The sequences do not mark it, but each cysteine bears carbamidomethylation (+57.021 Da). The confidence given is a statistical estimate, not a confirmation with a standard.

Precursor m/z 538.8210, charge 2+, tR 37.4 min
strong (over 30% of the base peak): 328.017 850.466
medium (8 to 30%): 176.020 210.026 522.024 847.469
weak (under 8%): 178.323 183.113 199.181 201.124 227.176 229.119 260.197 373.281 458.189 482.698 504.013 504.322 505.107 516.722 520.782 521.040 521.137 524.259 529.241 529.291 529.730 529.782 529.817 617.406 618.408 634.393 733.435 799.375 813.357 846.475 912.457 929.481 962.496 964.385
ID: LISEFNLLK 98%
Modifications: none
Elemental formula: C51H85N11O14
Error: -0.3 ppm
Share of listed intensity explained: 19%
Bond coverage: 4 of 8
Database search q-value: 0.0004
From protein: Methyltransferase (rsmD, A0AAJ4YXD2)
Location: 132-140
Species: Staphylococcus aureus
Order not fixed by the main ion series: S3-E4, F5-N6, L8-K9
Annotation: y2 = 260.197, y3 = 373.281, y5 = 634.393, y7 = 850.466, b2 = 227.176, a2 = 199.181, prec-H2O(2+) = 529.817

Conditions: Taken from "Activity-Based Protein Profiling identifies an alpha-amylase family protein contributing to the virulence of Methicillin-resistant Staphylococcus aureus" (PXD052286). The sample comes from Staphylococcus aureus. Recorded for this sample: strain: USA300 JE2; material: cells; medium: tryptic soy agar with 100 mM MgCl2; time: 24 h growth; extract: streptavidin enrichment of probe-labelled proteins. Protease for the digest: trypsin. Precursors were fragmented using CID; instrument: LTQ Orbitrap.